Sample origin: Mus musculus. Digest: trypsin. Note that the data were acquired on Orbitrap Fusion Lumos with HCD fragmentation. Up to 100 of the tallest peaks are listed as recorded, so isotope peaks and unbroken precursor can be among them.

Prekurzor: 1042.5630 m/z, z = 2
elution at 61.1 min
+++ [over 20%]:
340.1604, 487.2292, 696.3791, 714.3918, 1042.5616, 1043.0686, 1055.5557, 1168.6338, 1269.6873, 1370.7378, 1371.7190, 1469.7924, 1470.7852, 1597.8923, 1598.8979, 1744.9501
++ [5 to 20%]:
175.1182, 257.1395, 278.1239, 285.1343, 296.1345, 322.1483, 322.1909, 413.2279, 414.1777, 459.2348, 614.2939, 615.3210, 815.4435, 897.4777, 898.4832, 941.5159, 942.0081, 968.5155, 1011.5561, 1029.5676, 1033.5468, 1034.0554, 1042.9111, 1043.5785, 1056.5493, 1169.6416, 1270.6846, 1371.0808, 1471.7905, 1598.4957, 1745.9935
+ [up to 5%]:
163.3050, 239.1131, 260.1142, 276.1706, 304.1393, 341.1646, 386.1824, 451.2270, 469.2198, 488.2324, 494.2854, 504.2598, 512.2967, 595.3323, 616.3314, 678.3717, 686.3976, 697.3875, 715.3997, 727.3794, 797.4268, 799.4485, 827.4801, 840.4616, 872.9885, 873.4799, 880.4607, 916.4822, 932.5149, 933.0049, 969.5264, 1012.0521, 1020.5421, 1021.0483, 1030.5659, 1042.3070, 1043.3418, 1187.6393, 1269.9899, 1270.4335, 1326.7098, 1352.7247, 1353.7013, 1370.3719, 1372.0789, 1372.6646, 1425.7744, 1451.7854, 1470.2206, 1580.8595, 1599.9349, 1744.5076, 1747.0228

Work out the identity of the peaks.
ion	m/z
y1 +R	175.1182
y2 +F	322.1909
y3 +E	451.2270
y4 +Y	614.2939
y5 +I	727.3794
y6 +L	840.4616
y7 +G	897.4777
y8 +A	968.5155
y9 +S	1055.5557
y10 +I	1168.6338
y11 +T	1269.6873
y12 +T	1370.7378
y13 +V	1469.7924
y14 +K	1597.8923
y14^2	799.4485
y15 +F	1744.9501
y15^2	872.9885
y16^2 +H	941.5159
b3 +TTH	340.1604
b4 +F	487.2292
b5 +K	615.3210
b6 +V	714.3918
b7 +T	815.4435
b8 +T	916.4822
b9 +I	1029.5676
b11 +SA	1187.6393
y7-17	880.4607
y12-18	1352.7247
y12-17	1353.7013
y13-18	1451.7854
y14-17	1580.8595
y16-18^2	932.5149
y16-17^2	933.0049
b3-18	322.1483
b4-18	469.2198
b6-18	696.3791
b7-18	797.4268
b9-18	1011.5561
a4	459.2348
a6	686.3976
parent-18^2	1033.5468
parent^2	1042.5616
int(TH)	239.1131
int(HF-28)	257.1395
int(FK)	276.1706
int(HF)	285.1343
int(THF)	386.1824
int(HFK)	413.2279
int(HFKV)	512.2967
b3 13C	341.1646
b4 13C	488.2324
b6-18 13C	697.3875
b6 13C	715.3997
y7 13C	898.4832
y8 13C	969.5264
b9 13C	1030.5659
parent-18^2 13C	1034.0554
parent^2 13C	1043.0686
parent^2 13C2	1043.5785
y10 13C	1169.6416
y11 13C	1270.6846
y13 13C	1470.7852
y13 13C2	1471.7905
y14 13C	1598.8979

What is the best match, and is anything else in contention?
TTHFKVTTISAGLIYEFR (confidence 99%)